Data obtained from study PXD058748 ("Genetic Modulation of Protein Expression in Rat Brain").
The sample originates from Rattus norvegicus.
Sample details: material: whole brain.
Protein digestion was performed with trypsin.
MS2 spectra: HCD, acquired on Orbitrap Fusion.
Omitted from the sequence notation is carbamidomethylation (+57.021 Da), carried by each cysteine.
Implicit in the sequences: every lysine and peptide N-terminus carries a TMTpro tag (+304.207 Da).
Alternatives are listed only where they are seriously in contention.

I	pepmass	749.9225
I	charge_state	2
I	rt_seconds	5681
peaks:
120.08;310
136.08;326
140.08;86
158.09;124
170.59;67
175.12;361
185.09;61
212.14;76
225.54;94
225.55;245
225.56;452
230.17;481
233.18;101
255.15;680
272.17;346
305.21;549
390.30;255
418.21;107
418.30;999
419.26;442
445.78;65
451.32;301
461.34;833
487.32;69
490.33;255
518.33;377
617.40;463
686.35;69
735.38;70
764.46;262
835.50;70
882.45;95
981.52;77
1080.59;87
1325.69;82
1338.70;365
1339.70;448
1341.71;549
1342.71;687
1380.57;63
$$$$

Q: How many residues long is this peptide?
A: A total of 11 residues.

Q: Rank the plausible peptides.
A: NVVFATGAYPR (prob. 0.99)

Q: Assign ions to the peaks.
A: y2-NH3 at 255.15, tag ion at 305.21, b3 at 617.40, b1 at 419.26, b2 at 518.33, y1 at 175.12, y2 at 272.17, imm Y at 136.08, imm F at 120.08, b4 at 764.46, a2 at 490.33, y1-NH3 at 158.09, y3-NH3 at 418.21, y8 at 882.45, y10 at 1080.59, y9 at 981.52, y7 at 735.38, b5 at 835.50

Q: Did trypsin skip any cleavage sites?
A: Zero missed sites.

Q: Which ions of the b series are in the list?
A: b1, b2, b3, b4 and b5.